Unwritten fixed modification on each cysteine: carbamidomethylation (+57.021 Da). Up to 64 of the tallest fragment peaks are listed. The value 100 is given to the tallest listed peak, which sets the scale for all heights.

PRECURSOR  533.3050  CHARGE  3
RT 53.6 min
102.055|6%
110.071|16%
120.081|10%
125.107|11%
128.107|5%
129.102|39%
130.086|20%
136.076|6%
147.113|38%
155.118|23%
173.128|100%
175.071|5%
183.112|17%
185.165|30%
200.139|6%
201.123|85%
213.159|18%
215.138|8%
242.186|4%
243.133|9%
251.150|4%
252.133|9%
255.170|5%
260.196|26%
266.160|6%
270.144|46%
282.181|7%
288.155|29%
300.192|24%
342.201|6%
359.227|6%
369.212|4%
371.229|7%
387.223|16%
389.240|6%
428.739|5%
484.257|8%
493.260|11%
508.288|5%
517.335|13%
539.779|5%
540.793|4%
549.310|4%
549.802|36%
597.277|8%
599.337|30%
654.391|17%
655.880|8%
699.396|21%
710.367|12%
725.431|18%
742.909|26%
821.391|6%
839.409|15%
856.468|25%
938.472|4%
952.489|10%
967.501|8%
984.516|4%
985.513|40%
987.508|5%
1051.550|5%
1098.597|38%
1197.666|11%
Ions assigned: y1 +K (147.11); y2 +I (260.20); y3 +E (389.24); y4 +K (517.34); y5 +H (654.39); y6 +A (725.43); y7 +M (856.47); y7^2 (428.74); y8 +Q(deam) (985.51); y8^2 (493.26); y9 +I (1098.60); y9^2 (549.80); y10 +V (1197.67); y10^2 (599.34); y11^2 +L (655.88); y12^2 +S (699.40); y13^2 +S (742.91); b2 +LS (201.12); b3 +S (288.16); y1-H2O (129.10); y1-NH3 (130.09); y2-H2O (242.19); y3-H2O (371.23); y8-H2O (967.50); y8-H2O^2 (484.26); y9-H2O^2 (540.79); b2-H2O (183.11); b3-H2O (270.14); a2 (173.13); int(SS) (175.07); int(LV-CO) (185.17); int(LV) (213.16); int(IQ(deam)-CO) (215.14); int(IQ(deam)) (243.13); int(HK) (266.16); int(SLV-H2O) (282.18); int(SLV) (300.19); int(VIQ(deam)) (342.20); int(SSLV) (387.22); int(HKEI) (508.29); imm E (102.06); imm H (110.07)
Candidate sequences:
#1 LSSLVIQ(deam)MAHKEIK, probability 0.99
PTMs: deamidation on Q7
Elemental formula: C71H124N18O21S
Calculated mass: 1596.8909 Da
Error: +1.4 ppm
Share of listed intensity explained: 84%
Bond coverage: 13 of 13

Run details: Origin (species): Homo sapiens. Sample conditions: material: ejaculated spermatozoa. enzyme=trypsin. Fragmentation mode: HCD.